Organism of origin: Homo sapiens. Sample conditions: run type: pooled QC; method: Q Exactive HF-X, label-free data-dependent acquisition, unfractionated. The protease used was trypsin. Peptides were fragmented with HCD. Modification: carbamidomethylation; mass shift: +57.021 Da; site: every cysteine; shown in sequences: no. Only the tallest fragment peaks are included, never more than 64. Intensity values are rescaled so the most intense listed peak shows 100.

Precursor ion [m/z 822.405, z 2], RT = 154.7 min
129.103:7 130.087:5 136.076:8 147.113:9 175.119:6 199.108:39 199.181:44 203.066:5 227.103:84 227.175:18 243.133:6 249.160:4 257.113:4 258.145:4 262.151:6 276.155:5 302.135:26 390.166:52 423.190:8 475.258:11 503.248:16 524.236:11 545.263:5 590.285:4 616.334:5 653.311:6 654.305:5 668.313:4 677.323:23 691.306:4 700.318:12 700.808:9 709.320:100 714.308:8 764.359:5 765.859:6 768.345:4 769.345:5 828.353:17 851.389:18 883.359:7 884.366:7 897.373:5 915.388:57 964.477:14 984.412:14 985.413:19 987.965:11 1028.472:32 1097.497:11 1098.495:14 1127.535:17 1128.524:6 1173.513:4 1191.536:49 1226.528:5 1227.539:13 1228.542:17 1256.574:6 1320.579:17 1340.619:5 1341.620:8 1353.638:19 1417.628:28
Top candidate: ILPEYLSNW[Trp->Kynurenin]TM[Oxidation]EK, probability 0.90
Modified residues: oxidation to kynurenine on W9 and oxidation on M11
Monoisotopic mass: 1642.7913 Da
Intensity explained: 76%
Backbone bonds with an ion: 12 of 12
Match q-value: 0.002
From protein: Apoptosis-inducing factor 1, mitochondrial (AIFM1, O95831)
Species: Homo sapiens
Assigned peaks:
129.103 7 y1-H2O
130.087 5 y1-NH3
136.076 8 imm Y
147.113 9 y1
175.119 6 unknown
199.108 39 internal-PE-CO
199.181 44 a2
203.066 5 unknown
227.103 84 internal-PE
227.175 18 b2
243.133 6 unknown
249.160 4 unknown
257.113 4 unknown
258.145 4 y2-H2O
262.151 6 unknown
276.155 5 y2
302.135 26 unknown
390.166 52 internal-PEY
423.190 8 y3
475.258 11 unknown
503.248 16 internal-LPEY
524.236 11 y4
545.263 5 unknown
590.285 4 internal-PEYLS
616.334 5 b5
653.311 6 unknown
654.305 5 unknown
668.313 4 unknown
677.323 23 y11-CH4SO++
691.306 4 unknown
700.318 12 y11-H2O++
700.808 9 y11-NH3++
709.320 100 y11++
714.308 8 y5
764.359 5 y6-CH4SO
765.859 6 y12++
768.345 4 unknown
769.345 5 unknown
828.353 17 y6
851.389 18 y7-CH4SO
883.359 7 unknown
884.366 7 unknown
897.373 5 y7-H2O
915.388 57 y7
964.477 14 y8-CH4SO
984.412 14 unknown
985.413 19 unknown
987.965 11 unknown
1028.472 32 y8
1097.497 11 unknown
1098.495 14 unknown
1127.535 17 y9-CH4SO
1128.524 6 unknown
1173.513 4 y9-H2O
1191.536 49 y9
1226.528 5 unknown
1227.539 13 unknown
1228.542 17 unknown
1256.574 6 y10-CH4SO
1320.579 17 y10
1340.619 5 unknown
1341.620 8 unknown
1353.638 19 y11-CH4SO
1417.628 28 y11